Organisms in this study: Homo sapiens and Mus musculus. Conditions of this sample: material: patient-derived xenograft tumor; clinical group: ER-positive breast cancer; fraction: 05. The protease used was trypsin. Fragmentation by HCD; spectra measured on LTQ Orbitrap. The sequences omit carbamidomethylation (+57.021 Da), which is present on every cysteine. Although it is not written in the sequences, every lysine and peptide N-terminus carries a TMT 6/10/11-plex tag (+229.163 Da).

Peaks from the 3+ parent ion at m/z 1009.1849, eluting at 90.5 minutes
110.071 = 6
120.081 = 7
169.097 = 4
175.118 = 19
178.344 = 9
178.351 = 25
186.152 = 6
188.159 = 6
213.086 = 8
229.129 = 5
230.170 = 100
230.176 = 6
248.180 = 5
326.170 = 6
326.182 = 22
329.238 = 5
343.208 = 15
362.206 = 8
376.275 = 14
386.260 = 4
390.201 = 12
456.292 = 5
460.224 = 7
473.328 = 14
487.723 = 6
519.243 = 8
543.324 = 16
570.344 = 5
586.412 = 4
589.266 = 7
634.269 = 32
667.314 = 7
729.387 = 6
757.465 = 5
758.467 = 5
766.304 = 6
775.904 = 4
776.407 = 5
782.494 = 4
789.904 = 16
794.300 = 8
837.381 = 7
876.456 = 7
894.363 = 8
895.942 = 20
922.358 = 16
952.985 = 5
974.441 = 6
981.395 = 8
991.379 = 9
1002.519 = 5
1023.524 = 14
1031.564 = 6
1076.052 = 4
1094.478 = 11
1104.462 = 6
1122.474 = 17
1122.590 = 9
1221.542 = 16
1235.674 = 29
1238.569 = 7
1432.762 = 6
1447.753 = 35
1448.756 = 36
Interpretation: CEDCQSLVKPDIVFFGESLPAR
Posterior probability: 0.99
Other contenders: nothing close
Theoretical neutral mass: 3024.5455 Da; Cleavages seen: 17 of 21; Protein: NAD-dependent protein deacetylase sirtuin-2 (SIRT2, Q8IXJ6); Residues: 221-242; Organism: Homo sapiens; Observed mass: 3024.533 Da; Stretches of unproven order: S6-L7, P10-D11, G16-E17, P20-A21
Marked peaks: 120.081: immonium F, 169.097: internal-PA, 175.118: y1, 213.086: internal-PD, 229.129: y2-NH3, 230.170: whole tag, 326.170: internal-PDI, 326.182: y3-NH3, 343.208: y3, 362.206: a1, 390.201: b1, 456.292: y4, 519.243: b2, 543.324: y5, 570.344: internal-KPD, 634.269: b3, 729.387: y7, 766.304: a4, 789.904: b9++, 794.300: b4, 876.456: y8, 894.363: a5, 895.942: b11++, 922.358: b5, 991.379: b6-H2O, 1023.524: y9, 1094.478: a7, 1104.462: b7-H2O, 1122.474: b7, 1122.590: y10, 1221.542: b8, 1235.674: y11, 1447.753: y13, 1448.756: y13 13C